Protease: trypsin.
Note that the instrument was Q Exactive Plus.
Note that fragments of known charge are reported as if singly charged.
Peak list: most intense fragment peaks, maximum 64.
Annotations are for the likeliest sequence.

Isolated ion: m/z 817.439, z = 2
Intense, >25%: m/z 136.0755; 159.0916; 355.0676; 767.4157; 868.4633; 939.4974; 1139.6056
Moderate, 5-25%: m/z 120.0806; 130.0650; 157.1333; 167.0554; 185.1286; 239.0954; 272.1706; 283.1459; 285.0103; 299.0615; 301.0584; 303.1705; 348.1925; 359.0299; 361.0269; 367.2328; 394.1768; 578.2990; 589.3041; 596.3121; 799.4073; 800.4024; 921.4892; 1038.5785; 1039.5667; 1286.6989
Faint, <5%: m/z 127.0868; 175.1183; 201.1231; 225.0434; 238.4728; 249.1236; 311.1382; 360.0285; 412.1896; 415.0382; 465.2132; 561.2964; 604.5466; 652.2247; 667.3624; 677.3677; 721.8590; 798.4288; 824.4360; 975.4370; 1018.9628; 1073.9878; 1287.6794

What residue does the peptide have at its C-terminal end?
R = arginine.

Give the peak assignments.
y1 +R	175.12
y2 +P	272.17
y7	767.42
y8 +T	868.46
y9 +A	939.50
y10 +V	1038.58
y11 +T	1139.61
y12 +F	1286.70
b2 +AI	185.13
b3 +Y	348.19
b5 +FT	596.31
y9-H2O	921.49
y11-H2O++	561.30
b5-H2O	578.30
b6-H2O	677.37
a2	157.13
internal-TV	201.12
internal-FT	249.12
internal-YF-CO	283.15
internal-YF	311.14
internal-YFT-H2O	394.18
internal-YFT	412.19
immonium F	120.08
immonium Y	136.08

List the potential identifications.
AIYFTVATPAQQAPR
Confidence in the match: very high, 99%